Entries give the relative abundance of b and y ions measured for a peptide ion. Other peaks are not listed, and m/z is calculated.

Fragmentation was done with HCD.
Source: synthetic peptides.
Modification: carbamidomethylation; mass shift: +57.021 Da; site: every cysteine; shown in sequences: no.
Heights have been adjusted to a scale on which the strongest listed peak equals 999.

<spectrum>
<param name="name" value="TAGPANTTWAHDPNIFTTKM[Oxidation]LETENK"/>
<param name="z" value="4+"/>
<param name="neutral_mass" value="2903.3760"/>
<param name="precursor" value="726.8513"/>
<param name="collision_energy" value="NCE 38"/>
<mz>147.113 173.092 230.114 246.127 261.156 327.166 390.198 398.203 491.246 613.294 620.289 679.337 733.373 841.427 880.408 900.421 967.470 1008.503 1109.551 1210.598 1357.667 1681.847</mz>
<intensity>424 999 180 55 804 82 74 58 402 61 217 73 223 197 247 65 116 113 79 117 143 63</intensity>
<assignment>"y1" "b2" "b3" "y4(2+)" "y2" "b4" "y3" "b5" "y4" "b7" "y5" "y11(2+)" "y6" "y14(2+)" "y7" "b9" "y16(2+)" "y8" "y9" "y10" "y11" "y14"</assignment>
</spectrum>

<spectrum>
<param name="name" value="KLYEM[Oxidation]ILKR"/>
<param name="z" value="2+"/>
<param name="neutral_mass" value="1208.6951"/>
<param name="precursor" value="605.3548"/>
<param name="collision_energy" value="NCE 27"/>
<mz>175.119 242.186 484.765 541.307 676.417 805.460 968.523 1035.591 1081.607</mz>
<intensity>847 216 236 435 241 382 999 345 627</intensity>
<assignment>"y1" "b2" "y7(2+)" "y8(2+)" "y5" "y6" "y7" "b8" "y8"</assignment>
</spectrum>

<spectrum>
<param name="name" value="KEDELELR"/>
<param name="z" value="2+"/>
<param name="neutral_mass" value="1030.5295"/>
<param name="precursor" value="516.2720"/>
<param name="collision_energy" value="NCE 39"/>
<mz>175.119 258.145 288.203 373.172 417.246 502.214 530.330 615.298 659.372 744.341 774.399 903.442</mz>
<intensity>404 61 663 38 101 7 261 15 543 16 791 999</intensity>
<assignment>"y1" "b2" "y2" "b3" "y3" "b4" "y4" "b5" "y5" "b6" "y6" "y7"</assignment>
</spectrum>

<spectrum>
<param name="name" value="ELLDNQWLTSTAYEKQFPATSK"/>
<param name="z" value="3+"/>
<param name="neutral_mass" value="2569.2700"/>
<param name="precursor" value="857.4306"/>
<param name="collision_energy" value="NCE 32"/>
<mz>147.113 234.145 243.134 335.193 356.218 406.230 503.282 585.288 599.809 635.327 650.351 685.851 713.346 729.367 778.409 779.891 836.433 906.504 929.473 993.502 1035.547 1050.523 1108.037 1113.557 1164.579 1198.610 1200.589 1269.647 1370.695 1457.727 1558.775 1671.859</mz>
<intensity>349 316 806 265 51 106 999 99 113 80 449 105 122 275 185 672 563 313 433 80 268 159 142 67 135 286 72 249 140 243 251 85</intensity>
<assignment>"y1" "y2" "b2" "y3" "b3" "y4" "y5" "b5" "y10(2+)" "y11(2+)" "y6" "y12(2+)" "b6" "y13(2+)" "y7" "y14(2+)" "y15(2+)" "y8" "y16(2+)" "y17(2+)" "y9" "y18(2+)" "y19(2+)" "b9" "y20(2+)" "y10" "b10" "y11" "y12" "y13" "y14" "y15"</assignment>
</spectrum>

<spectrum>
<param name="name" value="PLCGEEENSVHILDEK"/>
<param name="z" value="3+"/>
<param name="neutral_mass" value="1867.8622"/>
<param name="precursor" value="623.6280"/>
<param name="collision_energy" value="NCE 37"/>
<mz>147.113 211.144 276.155 371.175 377.708 391.182 504.266 617.350 754.409 829.870 940.510</mz>
<intensity>999 577 678 182 153 332 654 405 701 171 141</intensity>
<assignment>"y1" "b2" "y2" "b3" "y6(2+)" "y3" "y4" "y5" "y6" "y14(2+)" "y8"</assignment>
</spectrum>

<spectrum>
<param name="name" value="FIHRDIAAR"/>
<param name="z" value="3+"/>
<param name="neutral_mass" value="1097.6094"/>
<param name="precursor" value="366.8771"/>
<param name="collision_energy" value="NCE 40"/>
<mz>175.119 246.156 317.193 351.206 419.736 430.277 476.278 545.304</mz>
<intensity>999 82 141 137 652 350 204 303</intensity>
<assignment>"y1" "y2" "y3" "y6(2+)" "y7(2+)" "y4" "y8(2+)" "y5"</assignment>
</spectrum>

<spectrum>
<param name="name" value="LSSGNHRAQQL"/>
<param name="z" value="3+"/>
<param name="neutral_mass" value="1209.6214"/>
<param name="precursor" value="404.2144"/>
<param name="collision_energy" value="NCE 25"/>
<mz>132.102 201.123 376.712 433.733 462.244 476.241 505.760 540.271 549.276 615.357 752.416</mz>
<intensity>54 89 13 17 61 47 327 158 999 37 28</intensity>
<assignment>"y1" "b2" "y6(2+)" "y7(2+)" "y8(2+)" "b9(2+)" "y9(2+)" "b10(2+)" "y10(2+)" "y5" "y6"</assignment>
</spectrum>

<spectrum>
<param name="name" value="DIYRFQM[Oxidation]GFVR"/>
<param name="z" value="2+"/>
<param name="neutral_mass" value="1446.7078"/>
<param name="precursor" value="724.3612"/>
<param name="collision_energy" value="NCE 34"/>
<mz>175.119 229.118 274.187 392.182 412.208 421.256 450.723 478.277 485.726 514.237 528.774 548.283 587.771 610.306 625.313 666.848 695.351 753.371 823.410 900.440 970.445 1027.467 1056.541 1174.535 1273.603</mz>
<intensity>999 233 89 48 10 49 9 255 36 38 24 203 13 46 49 493 69 61 116 105 23 66 86 59 41</intensity>
<assignment>"y1" "b2" "y2" "b3" "b6(2+)" "y3" "y7(2+)" "y4" "b7(2+)" "b8(2+)" "y8(2+)" "b4" "b9(2+)" "y9(2+)" "y5" "y10(2+)" "b5" "y6" "b6" "y7" "b7" "b8" "y8" "b9" "b10"</assignment>
</spectrum>

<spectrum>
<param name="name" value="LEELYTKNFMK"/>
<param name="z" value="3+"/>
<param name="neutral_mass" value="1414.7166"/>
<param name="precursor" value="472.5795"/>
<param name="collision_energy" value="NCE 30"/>
<mz>147.113 243.134 278.153 372.177 384.707 425.222 466.239 522.781 539.265 569.793 587.302 651.824 667.360 768.407 931.471 1044.555</mz>
<intensity>402 631 169 265 106 110 442 464 320 62 621 999 330 751 846 237</intensity>
<assignment>"y1" "b2" "y2" "b3" "y6(2+)" "y3" "y7(2+)" "y8(2+)" "y4" "b9(2+)" "y9(2+)" "y10(2+)" "y5" "y6" "y7" "y8"</assignment>
</spectrum>

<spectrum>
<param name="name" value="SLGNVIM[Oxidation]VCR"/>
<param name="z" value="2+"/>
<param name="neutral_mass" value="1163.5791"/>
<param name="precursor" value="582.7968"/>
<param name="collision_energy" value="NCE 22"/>
<mz>175.119 201.123 258.145 335.150 347.672 372.188 397.207 434.218 454.228 471.256 482.739 539.281 581.253 584.340 694.337 731.376 793.406 830.444 907.449 964.470 990.475</mz>
<intensity>75 359 80 159 26 159 32 145 284 360 422 60 454 71 999 30 199 29 80 494 18</intensity>
<assignment>"y1" "b2" "b3" "y2" "y5(2+)" "b4" "y6(2+)" "y3" "y7(2+)" "b5" "y8(2+)" "y9(2+)" "y4" "b6" "y5" "b7" "y6" "b8" "y7" "y8" "b9"</assignment>
</spectrum>